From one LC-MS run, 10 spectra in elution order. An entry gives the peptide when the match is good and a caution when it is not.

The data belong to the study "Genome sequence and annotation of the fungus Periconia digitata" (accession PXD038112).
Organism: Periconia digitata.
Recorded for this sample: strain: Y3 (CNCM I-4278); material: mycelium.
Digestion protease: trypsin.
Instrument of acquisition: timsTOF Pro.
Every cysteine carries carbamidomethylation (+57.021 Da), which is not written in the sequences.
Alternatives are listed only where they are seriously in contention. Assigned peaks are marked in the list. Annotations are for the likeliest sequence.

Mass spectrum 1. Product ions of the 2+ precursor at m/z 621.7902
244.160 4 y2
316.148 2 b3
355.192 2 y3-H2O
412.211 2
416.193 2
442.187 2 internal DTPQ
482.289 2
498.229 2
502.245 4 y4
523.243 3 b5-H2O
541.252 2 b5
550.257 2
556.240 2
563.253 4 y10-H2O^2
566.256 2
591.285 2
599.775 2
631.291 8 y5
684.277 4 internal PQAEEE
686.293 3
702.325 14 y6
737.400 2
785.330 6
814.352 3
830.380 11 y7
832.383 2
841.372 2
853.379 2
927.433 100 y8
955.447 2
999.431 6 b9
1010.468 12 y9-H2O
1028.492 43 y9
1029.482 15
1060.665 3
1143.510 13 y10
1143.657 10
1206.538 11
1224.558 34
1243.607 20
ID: VDTPQAEEEPK
Assignment confidence: near certain, 99%
Alternatives: -
Chemical formula: C52H83N13O22
Observed mass: 1241.566 Da
Cleavage: one end was not made by the enzyme

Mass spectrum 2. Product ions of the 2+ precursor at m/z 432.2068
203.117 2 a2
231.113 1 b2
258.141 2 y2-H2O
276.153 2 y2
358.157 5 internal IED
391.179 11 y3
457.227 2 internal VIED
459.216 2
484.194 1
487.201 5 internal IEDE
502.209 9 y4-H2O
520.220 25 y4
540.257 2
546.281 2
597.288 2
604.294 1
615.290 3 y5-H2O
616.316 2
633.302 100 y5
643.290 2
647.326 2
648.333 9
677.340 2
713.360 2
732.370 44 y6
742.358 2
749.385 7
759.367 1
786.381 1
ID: MVIEDEK
Assignment confidence: near certain, 99%
Alternatives: -
Chemical formula: C36H62N8O14S
Observed mass: 862.399 Da
Cleavage: one end was not made by the enzyme

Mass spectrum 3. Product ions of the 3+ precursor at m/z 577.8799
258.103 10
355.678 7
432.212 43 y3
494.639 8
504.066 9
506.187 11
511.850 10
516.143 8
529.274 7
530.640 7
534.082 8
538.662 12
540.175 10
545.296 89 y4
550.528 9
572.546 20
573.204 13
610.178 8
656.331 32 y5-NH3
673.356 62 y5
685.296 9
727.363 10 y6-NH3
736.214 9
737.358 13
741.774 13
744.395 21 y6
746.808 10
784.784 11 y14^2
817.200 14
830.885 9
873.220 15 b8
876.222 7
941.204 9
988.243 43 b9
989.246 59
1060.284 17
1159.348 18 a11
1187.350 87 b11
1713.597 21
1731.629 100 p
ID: YSDNPEGGDAQLEQR + an iron(III) ion in place of three protons (+52.911 Da) (site open)
Assignment confidence: toss-up, 40%
Alternatives: something unlisted - toss-up, 60%
Observed mass: 1730.618 Da

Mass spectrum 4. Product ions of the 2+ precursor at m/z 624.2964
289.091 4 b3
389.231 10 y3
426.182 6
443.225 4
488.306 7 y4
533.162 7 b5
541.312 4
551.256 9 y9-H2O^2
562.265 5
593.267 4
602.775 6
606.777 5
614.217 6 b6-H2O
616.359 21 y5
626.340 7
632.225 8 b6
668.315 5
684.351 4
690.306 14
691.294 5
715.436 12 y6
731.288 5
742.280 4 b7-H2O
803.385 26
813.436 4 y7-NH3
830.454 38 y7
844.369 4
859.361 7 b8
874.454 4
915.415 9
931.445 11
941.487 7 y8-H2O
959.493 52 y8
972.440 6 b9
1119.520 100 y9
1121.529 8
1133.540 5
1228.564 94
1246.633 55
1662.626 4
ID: GACEDVQVLEK
Assignment confidence: near certain, 99%
Alternatives: -
Chemical formula: C51H86N14O20S
Observed mass: 1246.578 Da
Cleavage: one end was not made by the enzyme

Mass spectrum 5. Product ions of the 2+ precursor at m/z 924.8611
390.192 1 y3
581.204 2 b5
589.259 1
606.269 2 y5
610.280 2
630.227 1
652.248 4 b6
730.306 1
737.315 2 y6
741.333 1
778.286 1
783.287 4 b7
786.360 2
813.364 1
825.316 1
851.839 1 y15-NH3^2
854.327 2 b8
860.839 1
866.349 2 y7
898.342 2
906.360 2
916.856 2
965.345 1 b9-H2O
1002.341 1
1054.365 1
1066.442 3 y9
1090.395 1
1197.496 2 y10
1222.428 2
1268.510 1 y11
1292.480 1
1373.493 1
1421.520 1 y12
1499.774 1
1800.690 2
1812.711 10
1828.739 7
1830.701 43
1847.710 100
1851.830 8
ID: EALNEAMAEEMESNEK and an aluminium ion in place of three protons (+23.958 Da), position not fixed by the fragments
Assignment confidence: toss-up, 40%
Alternatives: something unlisted - toss-up, 60%
Observed mass: 1847.708 Da

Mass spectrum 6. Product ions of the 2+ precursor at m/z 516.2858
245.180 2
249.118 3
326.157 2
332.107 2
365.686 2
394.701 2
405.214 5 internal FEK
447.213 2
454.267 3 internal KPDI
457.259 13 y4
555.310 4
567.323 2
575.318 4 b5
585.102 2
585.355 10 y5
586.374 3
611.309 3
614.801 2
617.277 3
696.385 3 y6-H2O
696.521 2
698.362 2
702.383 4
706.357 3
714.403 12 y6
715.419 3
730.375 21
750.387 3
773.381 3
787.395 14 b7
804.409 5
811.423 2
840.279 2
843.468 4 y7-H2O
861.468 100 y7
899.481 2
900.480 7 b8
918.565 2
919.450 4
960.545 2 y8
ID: AVFEKPDIL
Assignment confidence: near certain, 99%
Alternatives: -
Chemical formula: C49H78N10O14
Observed mass: 1030.557 Da
Cleavage: one end was not made by the enzyme

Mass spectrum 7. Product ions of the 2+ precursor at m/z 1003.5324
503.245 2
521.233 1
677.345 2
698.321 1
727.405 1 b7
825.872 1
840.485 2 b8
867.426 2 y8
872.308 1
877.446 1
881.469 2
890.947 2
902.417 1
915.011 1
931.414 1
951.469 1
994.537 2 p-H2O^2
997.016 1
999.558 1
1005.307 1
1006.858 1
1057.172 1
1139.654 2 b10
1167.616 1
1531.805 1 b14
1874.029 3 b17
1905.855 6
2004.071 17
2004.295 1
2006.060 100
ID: KVEEAGLIWIGPTHQTIN
Assignment confidence: very likely, 85%
Alternatives: something unlisted - long shot, 15%
Chemical formula: C91H144N24O27
Observed mass: 2005.050 Da
Cleavage: one end was not made by the enzyme

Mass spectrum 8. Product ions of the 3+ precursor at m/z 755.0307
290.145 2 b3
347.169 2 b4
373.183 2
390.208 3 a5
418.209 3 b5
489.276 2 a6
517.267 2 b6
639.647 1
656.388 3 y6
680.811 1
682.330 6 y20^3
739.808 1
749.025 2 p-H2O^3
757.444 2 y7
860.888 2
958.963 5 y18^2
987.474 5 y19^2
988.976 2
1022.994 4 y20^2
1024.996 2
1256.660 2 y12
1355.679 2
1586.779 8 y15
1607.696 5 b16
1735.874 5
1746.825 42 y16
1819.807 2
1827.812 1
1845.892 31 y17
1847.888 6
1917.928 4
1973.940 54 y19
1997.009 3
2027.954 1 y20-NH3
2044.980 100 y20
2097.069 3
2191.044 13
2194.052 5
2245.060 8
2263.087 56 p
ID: AFAGAVCCAVTHGGFTPVDVVK
Assignment confidence: very likely, 90%
Alternatives: -
Chemical formula: C100H155N27O29S2
Observed mass: 2262.070 Da
Cleavage: one end was not made by the enzyme

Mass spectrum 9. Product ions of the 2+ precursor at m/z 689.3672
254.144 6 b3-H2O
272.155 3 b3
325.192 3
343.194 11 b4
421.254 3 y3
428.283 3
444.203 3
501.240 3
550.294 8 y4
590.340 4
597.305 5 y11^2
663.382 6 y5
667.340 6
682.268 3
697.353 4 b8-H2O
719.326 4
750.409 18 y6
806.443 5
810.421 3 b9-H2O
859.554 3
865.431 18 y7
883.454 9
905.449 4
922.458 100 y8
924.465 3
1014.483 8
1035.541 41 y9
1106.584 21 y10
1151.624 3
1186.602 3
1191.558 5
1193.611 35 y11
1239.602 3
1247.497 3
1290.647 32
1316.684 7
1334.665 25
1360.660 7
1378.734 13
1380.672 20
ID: AISALGDSIEFVR
Assignment confidence: near certain, 99%
Alternatives: -
Chemical formula: C61H100N16O20
Observed mass: 1376.720 Da
Cleavage: one end was not made by the enzyme

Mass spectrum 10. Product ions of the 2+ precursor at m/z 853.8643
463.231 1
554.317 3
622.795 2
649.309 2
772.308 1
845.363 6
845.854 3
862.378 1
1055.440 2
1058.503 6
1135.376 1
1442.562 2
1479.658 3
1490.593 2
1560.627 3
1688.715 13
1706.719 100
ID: unidentified
Observed mass: 1705.714 Da